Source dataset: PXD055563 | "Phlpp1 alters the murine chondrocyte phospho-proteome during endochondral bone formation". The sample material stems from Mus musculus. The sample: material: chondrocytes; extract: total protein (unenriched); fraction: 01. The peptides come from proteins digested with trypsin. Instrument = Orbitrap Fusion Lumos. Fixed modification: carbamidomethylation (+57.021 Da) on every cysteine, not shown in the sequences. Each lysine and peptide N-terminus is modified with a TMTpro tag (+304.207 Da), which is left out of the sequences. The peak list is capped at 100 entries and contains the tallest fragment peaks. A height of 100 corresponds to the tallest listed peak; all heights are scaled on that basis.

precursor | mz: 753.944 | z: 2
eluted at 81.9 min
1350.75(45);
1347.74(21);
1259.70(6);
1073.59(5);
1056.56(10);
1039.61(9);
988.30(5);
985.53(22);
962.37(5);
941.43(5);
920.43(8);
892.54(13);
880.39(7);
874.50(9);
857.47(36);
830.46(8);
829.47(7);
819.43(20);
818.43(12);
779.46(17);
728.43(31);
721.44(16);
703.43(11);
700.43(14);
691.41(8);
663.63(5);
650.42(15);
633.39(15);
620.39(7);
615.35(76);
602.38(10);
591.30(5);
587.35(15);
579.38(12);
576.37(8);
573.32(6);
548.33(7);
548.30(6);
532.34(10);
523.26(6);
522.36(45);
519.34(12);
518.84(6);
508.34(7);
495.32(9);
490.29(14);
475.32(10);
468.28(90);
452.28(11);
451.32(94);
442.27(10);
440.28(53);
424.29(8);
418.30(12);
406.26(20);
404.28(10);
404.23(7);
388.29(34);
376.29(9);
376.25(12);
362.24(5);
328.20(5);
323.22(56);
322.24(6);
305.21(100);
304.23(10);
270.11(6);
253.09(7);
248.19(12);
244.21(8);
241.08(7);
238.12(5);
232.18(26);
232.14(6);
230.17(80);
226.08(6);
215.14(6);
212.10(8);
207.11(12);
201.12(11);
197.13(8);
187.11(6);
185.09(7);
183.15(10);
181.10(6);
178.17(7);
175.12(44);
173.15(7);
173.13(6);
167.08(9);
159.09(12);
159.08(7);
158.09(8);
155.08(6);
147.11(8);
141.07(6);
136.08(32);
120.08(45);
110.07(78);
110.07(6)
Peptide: YFLEQAK
P(correct): 99%
PTMs: only the fixed ones | Formula: C59[13C]14H113N11[15N]4O18 | Backbone bonds with an ion: 6 of 6 | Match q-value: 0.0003 | Protein: Probable ATP-dependent RNA helicase DDX52 (Ddx52, Q8K301) | Neutral mass: 1505.873 Da
Ion assignments:
ion	m/z
y1	451.32
y2	522.36
y3	650.42
y4	779.46
y5	892.54
y6	1039.61
b1	468.28
b2	615.35
b3	728.43
b4	857.47
b5	985.53
b6	1056.56
y3-NH3	633.39
a1	440.28
a2	587.35
a3	700.43
a4	829.47
imm F	120.08
imm Y	136.08
whole tag	305.21